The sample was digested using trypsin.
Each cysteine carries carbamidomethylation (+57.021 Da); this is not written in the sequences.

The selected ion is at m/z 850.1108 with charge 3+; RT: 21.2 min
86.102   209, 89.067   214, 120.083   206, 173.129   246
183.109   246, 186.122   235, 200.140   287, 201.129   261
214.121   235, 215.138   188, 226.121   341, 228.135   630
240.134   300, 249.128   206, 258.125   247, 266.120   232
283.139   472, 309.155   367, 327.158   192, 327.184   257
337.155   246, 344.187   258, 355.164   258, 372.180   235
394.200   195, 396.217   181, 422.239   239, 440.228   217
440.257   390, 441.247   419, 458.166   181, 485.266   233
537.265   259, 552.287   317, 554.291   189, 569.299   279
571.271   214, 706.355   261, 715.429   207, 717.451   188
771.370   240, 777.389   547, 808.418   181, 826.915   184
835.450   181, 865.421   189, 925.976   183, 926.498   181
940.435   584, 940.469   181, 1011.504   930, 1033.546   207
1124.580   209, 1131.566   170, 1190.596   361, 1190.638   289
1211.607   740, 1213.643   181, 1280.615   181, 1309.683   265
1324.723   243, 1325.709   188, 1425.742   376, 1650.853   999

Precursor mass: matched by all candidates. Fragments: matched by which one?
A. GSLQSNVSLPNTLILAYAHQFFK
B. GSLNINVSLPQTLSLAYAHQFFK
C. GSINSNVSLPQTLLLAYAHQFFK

B, that is, GSLNINVSLPQTLSLAYAHQFFK. The counts of b and y ions that match are 7 for A, 13 for B and 7 for C.

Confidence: 99%
Labelled peaks: 120.08 -> immonium F | 240.13 -> b3-H2O | 355.16 -> b4-NH3 | 372.18 -> b4 | 441.25 -> y3 | 485.27 -> b5 | 552.29 -> y4-NH3 | 554.29 -> y9-NH3^2 | 569.30 -> y4 | 706.36 -> y5 | 777.39 -> y6 | 925.98 -> y16^2 | 940.47 -> y7 | 1011.50 -> y8 | 1124.58 -> y9 | 1211.61 -> y10 | 1324.72 -> y11 | 1425.74 -> y12 | 1650.85 -> y14